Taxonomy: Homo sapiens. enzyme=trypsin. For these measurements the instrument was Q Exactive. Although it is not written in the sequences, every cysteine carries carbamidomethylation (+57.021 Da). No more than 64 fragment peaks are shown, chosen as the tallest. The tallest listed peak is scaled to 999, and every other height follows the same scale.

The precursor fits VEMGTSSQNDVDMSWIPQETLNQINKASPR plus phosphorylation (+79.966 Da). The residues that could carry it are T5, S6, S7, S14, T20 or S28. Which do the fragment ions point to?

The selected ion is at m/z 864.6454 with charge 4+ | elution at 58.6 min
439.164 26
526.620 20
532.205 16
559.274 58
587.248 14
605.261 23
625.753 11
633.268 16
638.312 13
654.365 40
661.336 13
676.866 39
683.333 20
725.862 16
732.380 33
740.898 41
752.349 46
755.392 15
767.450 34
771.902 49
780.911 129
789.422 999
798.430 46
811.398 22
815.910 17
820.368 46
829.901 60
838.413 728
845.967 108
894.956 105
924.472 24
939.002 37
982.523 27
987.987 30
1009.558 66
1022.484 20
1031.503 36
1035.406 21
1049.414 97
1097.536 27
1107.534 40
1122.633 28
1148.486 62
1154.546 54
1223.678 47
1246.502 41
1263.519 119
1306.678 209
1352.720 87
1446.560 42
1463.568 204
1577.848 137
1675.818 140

The modification sits at S28, so the peptide is VEMGTSSQNDVDMSWIPQETLNQINKAS(+79.97)PR. The ions y3 at 439.164, y6 at 752.349 and y9 at 1107.534 fit S28 and not T20. y14²⁺ at 838.413, y15²⁺ at 894.956 and y14 at 1675.818 can be explained by S28 but not by S14. The modification must be on S28, not on S7, to fit y14²⁺ at 838.413, b12 at 1263.519 and y14 at 1675.818.

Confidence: secure
Fragment annotation:
439.164: y3
559.274: y14³⁺
587.248: b6-H2O
605.261: b6
638.312: y5
654.365: y6-H3PO4
661.336: y11²⁺
676.866: y12-H3PO4²⁺
683.333: internal-PQETLN
725.862: y12²⁺
740.898: y13-H3PO4²⁺
752.349: y6
767.450: y7-H3PO4
789.422: y14-H3PO4²⁺
829.901: y14-NH3²⁺
838.413: y14²⁺
845.967: y15-H3PO4²⁺
894.956: y15²⁺
939.002: y16-H3PO4²⁺
982.523: y17-H3PO4²⁺
987.987: y16²⁺
1009.558: y9-H3PO4
1031.503: y17²⁺
1049.414: b10
1107.534: y9
1122.633: y10-H3PO4
1148.486: b11
1154.546: y19²⁺
1223.678: y11-H3PO4
1246.502: b12-NH3
1263.519: b12
1352.720: y12-H3PO4
1463.568: b14-H2O
1577.848: y14-H3PO4
1675.818: y14